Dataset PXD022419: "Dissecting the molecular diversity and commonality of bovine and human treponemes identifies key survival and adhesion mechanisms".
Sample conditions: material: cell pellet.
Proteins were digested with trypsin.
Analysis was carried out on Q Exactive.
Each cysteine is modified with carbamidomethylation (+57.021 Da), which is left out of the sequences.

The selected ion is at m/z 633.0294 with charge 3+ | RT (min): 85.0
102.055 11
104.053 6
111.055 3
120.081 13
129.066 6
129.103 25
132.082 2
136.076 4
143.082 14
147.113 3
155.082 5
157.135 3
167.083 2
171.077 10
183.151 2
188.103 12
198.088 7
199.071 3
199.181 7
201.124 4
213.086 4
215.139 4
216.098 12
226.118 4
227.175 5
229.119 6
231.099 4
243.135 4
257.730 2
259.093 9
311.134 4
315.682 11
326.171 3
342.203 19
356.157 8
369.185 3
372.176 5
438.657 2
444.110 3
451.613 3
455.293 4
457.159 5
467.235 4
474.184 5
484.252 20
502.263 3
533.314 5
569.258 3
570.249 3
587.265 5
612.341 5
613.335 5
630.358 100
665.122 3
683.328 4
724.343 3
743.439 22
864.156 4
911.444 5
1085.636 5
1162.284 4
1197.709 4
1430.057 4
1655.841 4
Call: NTEEILLDLLLPGSNKK (confidence 99%)
Modified residues: none
Formula: C84H145N21O28
Precursor error: +5.0 ppm
Share of listed intensity explained: 73%
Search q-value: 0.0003
Stretches of unproven order: N1-T2, L7-L10, P12-K16
Assignments: imm(E) (102.055), y(1)-H2O (129.103), y(1) (147.113), internal PG (155.082), a(2) (188.103), b(2)-H2O (198.088), b(2)-NH3 (199.071), internal IL-CO (199.181), internal LD-CO (201.124), internal TE-H2O (213.086), internal EI-CO (215.139), b(2) (216.098), internal IL (227.175), internal LD (229.119), internal TE (231.099), internal EI (243.135), internal EE (259.093), y(6)++ (315.682), internal LLD (342.203), internal PGSN (356.157), internal EEI (372.176), b(4)-NH3 (457.159), b(4) (474.184), internal PGSNK (484.252), b(5)-H2O (569.258), b(5)-NH3 (570.249), b(5) (587.265), y(6)-H2O (612.341), y(6)-NH3 (613.335), y(6) (630.358), b(6)-NH3 (683.328), y(7) (743.439), b(8)-NH3 (911.444), y(11) (1197.709)